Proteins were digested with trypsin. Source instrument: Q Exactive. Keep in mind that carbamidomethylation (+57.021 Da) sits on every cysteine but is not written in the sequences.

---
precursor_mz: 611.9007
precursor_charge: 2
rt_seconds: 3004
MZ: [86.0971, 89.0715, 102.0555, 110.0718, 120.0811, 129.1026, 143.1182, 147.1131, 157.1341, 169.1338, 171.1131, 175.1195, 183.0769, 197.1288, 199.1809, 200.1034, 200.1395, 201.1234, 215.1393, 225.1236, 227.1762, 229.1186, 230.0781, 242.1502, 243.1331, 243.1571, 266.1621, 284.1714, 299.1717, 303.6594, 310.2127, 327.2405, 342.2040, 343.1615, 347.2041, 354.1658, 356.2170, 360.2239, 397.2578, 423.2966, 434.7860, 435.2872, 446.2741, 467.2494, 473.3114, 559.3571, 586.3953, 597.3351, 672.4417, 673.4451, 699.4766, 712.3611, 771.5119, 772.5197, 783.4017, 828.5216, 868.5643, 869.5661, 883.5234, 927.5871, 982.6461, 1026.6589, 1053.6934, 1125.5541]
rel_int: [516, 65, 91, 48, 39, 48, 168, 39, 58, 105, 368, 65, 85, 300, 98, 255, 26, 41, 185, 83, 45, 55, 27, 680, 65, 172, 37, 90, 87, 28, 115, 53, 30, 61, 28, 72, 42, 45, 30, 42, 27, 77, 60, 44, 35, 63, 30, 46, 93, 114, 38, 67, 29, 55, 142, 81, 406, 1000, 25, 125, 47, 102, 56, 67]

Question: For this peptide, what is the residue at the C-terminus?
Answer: Residue: arginine (R).

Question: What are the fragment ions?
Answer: 175.12 -> y1, 347.20 -> y3, 446.27 -> y4, 559.36 -> y5, 672.44 -> y6, 771.51 -> y7, 868.56 -> y8, 434.79 -> y8++, 171.11 -> b2, 242.15 -> b3, 143.12 -> a2, 310.21 -> int(LPV), 423.30 -> int(LPVL), 86.10 -> imm. L/I

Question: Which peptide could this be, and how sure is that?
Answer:
1) GLALPVLIVTAR: confident

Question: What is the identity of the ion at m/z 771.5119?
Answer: Assignment for m/z 771.5119: y7, i.e. the last 7 residues (VLIVTAR), charge 1+.

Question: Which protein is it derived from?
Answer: DNA-binding response regulator (basR_4, A0AAE8NCU6, Burkholderia cepacia), residues 70 to 81; number of other genes with the same peptide: 7.

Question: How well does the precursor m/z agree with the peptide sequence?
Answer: With a calculated m/z of 611.8977, the error comes to +4.9 ppm.

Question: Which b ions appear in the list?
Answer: b2 and b3.